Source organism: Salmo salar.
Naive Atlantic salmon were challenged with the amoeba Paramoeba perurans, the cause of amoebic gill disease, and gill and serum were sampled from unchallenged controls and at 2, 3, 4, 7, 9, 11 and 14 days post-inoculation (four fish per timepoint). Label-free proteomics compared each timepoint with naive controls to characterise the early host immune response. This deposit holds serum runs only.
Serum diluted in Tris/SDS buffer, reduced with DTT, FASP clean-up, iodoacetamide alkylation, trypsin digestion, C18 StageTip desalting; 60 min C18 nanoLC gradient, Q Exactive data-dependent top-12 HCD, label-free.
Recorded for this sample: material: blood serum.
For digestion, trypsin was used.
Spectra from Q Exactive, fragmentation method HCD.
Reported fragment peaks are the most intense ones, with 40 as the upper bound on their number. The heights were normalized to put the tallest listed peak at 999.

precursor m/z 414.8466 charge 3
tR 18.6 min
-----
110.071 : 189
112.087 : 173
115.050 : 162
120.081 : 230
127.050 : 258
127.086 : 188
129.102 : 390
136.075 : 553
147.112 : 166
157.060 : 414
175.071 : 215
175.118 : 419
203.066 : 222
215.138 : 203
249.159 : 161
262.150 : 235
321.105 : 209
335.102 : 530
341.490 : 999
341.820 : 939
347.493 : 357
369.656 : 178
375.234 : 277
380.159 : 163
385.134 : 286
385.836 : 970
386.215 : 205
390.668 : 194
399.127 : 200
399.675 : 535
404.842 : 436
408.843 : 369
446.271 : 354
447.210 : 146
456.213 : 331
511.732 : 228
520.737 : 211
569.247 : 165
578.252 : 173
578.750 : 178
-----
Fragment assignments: imm(R-17) (112.087), a2 (175.071), y1 (175.118), b2 (203.066), y2 (262.150), y9^3+ (347.493), y3 (375.234), y10^3+ (385.836), y7-18^2+ (390.668), y7^2+ (399.675), prec-18^3+ (408.843), y4 (446.271), y8-18^2+ (447.210), y8^2+ (456.213), y9-18^2+ (511.732), y9^2+ (520.737), y10-18^2+ (569.247), y10^2+ (578.252), y10^2+ isotope (578.750)
Rank 1: SDEIGEQALSR + a calcium ion in place of two protons (+37.947 Da) (site open)
Chance of being right: 0.90
Observed mass: 1241.518 Da